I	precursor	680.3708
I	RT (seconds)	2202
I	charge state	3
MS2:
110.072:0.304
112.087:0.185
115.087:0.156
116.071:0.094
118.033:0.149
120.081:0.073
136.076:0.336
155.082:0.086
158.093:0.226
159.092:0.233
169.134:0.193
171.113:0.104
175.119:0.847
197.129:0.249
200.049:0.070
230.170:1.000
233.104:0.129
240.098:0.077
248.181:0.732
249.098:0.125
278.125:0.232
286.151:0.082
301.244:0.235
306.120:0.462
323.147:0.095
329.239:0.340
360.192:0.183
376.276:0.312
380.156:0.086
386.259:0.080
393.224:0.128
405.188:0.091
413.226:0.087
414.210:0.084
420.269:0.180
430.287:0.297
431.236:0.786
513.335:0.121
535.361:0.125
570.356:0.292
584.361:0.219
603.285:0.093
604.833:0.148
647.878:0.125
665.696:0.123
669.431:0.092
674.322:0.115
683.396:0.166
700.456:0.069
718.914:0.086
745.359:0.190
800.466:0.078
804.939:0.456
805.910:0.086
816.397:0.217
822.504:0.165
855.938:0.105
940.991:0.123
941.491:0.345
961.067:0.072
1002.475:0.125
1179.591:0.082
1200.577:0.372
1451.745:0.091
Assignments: y1 +R at 175.119 | y3 +QQ at 431.236 | y5 +GD at 603.285 | y6 +A at 674.322 | y7 +A at 745.359 | y8 +A at 816.397 | y9 +W at 1002.475 | y11 +PT at 1200.577 | y16²⁺ at 855.938 | b1 +(+229.16)-V at 329.239 | b2 +T at 430.287 | b4 +PG at 584.361 | b6²⁺ +VR at 420.269 | b10²⁺ at 647.878 | b11²⁺ +A at 683.396 | b12²⁺ +A at 718.914 | b14²⁺ +GD at 804.939 | y1-NH3 at 158.093 | y2-NH3 at 286.151 | y3-H2O at 413.226 | y3-NH3 at 414.210 | b6-NH3 at 822.504 | a1 at 301.244 | int. PG at 155.082 | immonium R-NH3 at 112.087 | immonium W at 159.092 | tag ion at 230.170
Possible sequences:
1) (+229.16)-VTPGVRPTWAAAGDQQR (99%)
Chemical formula: C86[13C]4H144N27[15N]O26
Calculated monoisotopic mass: 2038.0911 Da
Precursor error: -0.3 ppm
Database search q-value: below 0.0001
Species: Synechococcus elongatus

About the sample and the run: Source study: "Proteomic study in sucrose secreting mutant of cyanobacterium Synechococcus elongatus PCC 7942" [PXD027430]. Sample organism: Synechococcus elongatus PCC 7942 = FACHB-805. Conditions of this sample: strain: PCC 7942. Proteolysis was carried out with trypsin. Instrument: Q Exactive HF.